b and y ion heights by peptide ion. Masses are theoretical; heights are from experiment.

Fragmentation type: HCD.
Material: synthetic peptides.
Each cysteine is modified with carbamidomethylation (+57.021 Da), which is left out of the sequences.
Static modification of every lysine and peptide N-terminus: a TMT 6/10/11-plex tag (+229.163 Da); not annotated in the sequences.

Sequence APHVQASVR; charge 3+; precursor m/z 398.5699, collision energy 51
    [175.119,20%] y1
    [268.163,3%] b3++
    [274.187,2%] y2
    [301.207,100%] b1
    [361.219,3%] y3
    [398.260,15%] b2
    [432.257,3%] y4
    [535.319,5%] b3
    [560.315,2%] y5
    [659.383,2%] y6

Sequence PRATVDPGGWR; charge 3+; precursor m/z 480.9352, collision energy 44
    [175.119,31%] y1
    [242.166,12%] b2++
    [286.651,7%] y5++
    [328.208,10%] b4++
    [361.198,2%] y2
    [377.742,3%] b5++
    [418.220,4%] y3
    [435.256,57%] b6++
    [475.241,20%] y4
    [483.782,2%] b7++
    [540.804,4%] b9++
    [572.294,100%] y5
    [655.409,3%] b4
    [754.477,2%] b5
    [869.504,8%] b6
    [958.474,1%] y9

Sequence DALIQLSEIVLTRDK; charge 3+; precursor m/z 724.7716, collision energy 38
    [345.197,57%] b1
    [376.276,55%] y1
    [416.234,55%] b2
    [480.806,7%] y6++
    [491.303,27%] y2
    [529.318,100%] b3
    [537.348,34%] y7++
    [642.402,61%] b4
    [645.385,5%] y9++
    [701.927,14%] y10++
    [748.451,11%] y4
    [765.956,20%] y11++
    [770.461,55%] b5
    [822.498,23%] y12++
    [861.536,11%] y5
    [879.040,14%] y13++
    [883.545,18%] b6
    [899.020,16%] b14++
    [914.559,16%] y14++
    [960.604,18%] y6
    [970.577,11%] b7
    [1073.688,7%] y7
    [1099.620,20%] b8
    [1202.731,9%] y8
    [1212.704,5%] b9
    [1289.763,20%] y9
    [1311.772,5%] b10
    [1402.847,9%] y10
    [1530.905,9%] y11

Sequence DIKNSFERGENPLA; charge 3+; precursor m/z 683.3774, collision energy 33
    [203.139,12%] y2
    [300.192,40%] y3
    [345.197,60%] b1
    [408.273,14%] b3++
    [414.235,2%] y4
    [458.281,12%] b2
    [465.295,14%] b4++
    [508.811,20%] b5++
    [582.345,22%] b6++
    [646.866,40%] b7++
    [724.917,6%] b8++
    [753.427,4%] b9++
    [756.400,10%] y7
    [795.925,18%] y12++
    [817.949,24%] b10++
    [852.468,40%] y13++
    [874.970,100%] b11++
    [885.442,4%] y8
    [1032.511,4%] y9
    [1119.543,6%] y10
    [1233.586,6%] y11

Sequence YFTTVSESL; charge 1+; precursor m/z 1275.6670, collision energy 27
    [393.234,41%] b1
    [540.302,39%] b2
    [641.350,34%] b3
    [742.397,60%] b4
    [841.466,100%] b5
    [883.441,17%] y8
    [928.498,47%] b6
    [1057.540,63%] b7
    [1144.572,61%] b8

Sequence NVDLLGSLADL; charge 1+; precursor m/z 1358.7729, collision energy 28
    [344.213,10%] b1
    [443.282,21%] b2
    [558.308,71%] b3
    [671.393,53%] b4
    [688.388,3%] y7
    [784.477,100%] b5
    [801.472,2%] y8
    [841.498,35%] b6
    [928.530,43%] b7
    [1041.614,53%] b8
    [1112.651,56%] b9
    [1227.678,86%] b10

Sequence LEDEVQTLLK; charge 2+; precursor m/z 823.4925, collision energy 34
    [343.254,46%] b1
    [376.276,100%] y1
    [472.297,38%] b2
    [489.360,52%] y2
    [587.324,98%] b3
    [602.444,25%] y3
    [703.492,32%] y4
    [716.366,48%] b4
    [815.435,46%] b5
    [831.550,34%] y5
    [930.619,18%] y6
    [943.493,26%] b6
    [1044.541,19%] b7
    [1059.661,37%] y7
    [1157.625,23%] b8
    [1174.688,14%] y8
    [1270.709,21%] b9
    [1303.731,17%] y9

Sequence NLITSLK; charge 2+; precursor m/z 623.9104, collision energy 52
    [344.213,100%] b1
    [376.276,16%] y1
    [457.297,33%] b2
    [489.360,4%] y2
    [570.381,9%] b3
    [576.392,4%] y3
    [671.429,3%] b4
    [677.440,3%] y4